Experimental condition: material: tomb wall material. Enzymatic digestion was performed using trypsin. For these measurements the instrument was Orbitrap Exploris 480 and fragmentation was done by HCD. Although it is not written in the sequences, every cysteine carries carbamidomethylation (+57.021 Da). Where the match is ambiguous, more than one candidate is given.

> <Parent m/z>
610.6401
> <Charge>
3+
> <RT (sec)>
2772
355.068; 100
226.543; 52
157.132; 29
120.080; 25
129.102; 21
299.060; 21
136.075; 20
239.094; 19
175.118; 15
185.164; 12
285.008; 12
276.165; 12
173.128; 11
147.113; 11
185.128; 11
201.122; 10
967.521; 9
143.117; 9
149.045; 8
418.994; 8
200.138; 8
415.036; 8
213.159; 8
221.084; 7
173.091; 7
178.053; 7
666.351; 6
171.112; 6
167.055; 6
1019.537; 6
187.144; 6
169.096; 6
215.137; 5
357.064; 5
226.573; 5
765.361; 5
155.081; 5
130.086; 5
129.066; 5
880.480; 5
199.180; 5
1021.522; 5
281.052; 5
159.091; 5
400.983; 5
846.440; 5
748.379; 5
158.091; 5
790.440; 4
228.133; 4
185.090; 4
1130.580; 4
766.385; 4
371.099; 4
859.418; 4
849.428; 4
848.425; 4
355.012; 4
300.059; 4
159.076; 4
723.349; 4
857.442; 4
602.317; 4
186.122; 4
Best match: SINAGEQYSTIFKDTR
ID confidence: fairly confident
Mods: none | Mass error: +1.6 ppm | Intensity explained: 19% | Backbone bonds with an ion: 7 of 15 | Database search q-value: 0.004 | Observed mass: 1828.898 Da
Annotation: imm F (120.080) | imm Y (136.075) | y1 (175.118) | y2 (276.165) | a2 (173.128) | b2 (201.122) | y8 (967.521) | y5 (666.351) | y7 (880.480) | y1-17 (158.091) | y9 (1130.580)